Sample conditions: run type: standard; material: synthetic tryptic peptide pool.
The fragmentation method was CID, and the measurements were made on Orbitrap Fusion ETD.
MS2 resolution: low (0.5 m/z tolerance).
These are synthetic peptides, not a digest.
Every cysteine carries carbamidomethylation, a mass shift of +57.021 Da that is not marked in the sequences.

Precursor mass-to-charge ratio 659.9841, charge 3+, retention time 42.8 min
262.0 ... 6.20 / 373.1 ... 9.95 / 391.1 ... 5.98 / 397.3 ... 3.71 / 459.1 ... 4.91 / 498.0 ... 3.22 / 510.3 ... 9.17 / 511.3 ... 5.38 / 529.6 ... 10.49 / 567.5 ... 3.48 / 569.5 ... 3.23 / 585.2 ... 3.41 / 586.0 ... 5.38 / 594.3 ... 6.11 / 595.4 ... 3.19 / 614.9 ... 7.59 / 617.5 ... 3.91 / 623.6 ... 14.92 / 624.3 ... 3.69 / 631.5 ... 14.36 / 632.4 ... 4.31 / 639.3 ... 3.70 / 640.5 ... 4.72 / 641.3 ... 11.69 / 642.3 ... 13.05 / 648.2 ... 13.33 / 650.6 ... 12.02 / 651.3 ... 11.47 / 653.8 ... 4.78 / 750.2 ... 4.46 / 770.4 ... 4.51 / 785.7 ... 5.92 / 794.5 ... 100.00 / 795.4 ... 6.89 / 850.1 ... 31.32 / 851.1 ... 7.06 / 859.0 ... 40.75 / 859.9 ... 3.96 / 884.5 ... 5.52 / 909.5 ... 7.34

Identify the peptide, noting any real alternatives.
#1 CTEPFDSEQNLFLHIK, almost certain, 99%

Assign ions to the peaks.
y13^2: 794.5
y14^2: 859.0
y14-H2O^2: 850.1
b3-H2O: 373.1
y4: 510.3
y10^2: 614.9
y15^2: 909.5
b2: 262.0
b3: 391.1
y7: 884.5
y6: 770.4
b6: 750.2
y3: 397.3
y5-H2O: 639.3

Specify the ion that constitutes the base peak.
Identity of m/z 794.5: y13^2 - the last 13 residues (PFDSEQNLFLHIK), charge 2+.

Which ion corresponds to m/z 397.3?
m/z 397.3 is labelled y3, which refers to the last 3 residues (HIK), charge 1+.

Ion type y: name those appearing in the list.
y3, y4, y6, y7, y10, y13, y14 and y15.

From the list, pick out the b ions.
b2, b3 and b6.